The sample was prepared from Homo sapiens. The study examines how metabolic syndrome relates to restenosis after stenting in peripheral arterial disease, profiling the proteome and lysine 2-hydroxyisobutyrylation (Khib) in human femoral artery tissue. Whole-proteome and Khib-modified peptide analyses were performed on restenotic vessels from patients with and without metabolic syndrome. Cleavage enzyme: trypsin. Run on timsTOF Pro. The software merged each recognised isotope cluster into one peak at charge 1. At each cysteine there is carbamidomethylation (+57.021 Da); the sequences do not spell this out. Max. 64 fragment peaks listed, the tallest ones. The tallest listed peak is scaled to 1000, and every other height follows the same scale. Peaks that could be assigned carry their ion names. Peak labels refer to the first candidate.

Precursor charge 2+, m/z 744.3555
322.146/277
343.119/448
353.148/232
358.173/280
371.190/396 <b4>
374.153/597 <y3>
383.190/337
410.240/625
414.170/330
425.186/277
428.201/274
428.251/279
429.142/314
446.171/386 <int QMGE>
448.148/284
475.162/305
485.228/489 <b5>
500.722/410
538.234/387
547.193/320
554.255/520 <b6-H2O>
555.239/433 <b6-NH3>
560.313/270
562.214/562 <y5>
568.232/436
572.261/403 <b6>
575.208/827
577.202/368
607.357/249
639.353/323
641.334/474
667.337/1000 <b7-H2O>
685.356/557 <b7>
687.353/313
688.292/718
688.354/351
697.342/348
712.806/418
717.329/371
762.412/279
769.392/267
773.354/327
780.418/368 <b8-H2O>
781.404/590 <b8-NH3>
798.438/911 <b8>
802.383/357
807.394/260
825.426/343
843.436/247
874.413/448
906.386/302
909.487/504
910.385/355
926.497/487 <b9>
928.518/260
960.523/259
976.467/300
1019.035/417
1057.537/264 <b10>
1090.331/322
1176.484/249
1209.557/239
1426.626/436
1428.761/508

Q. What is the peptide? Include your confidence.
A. {"DAAINSLLQMGEEP": "99%"}

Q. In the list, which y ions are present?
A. y3 and y5.

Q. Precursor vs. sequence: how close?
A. The deviation from the calculated m/z of 744.3560 is -0.6 ppm.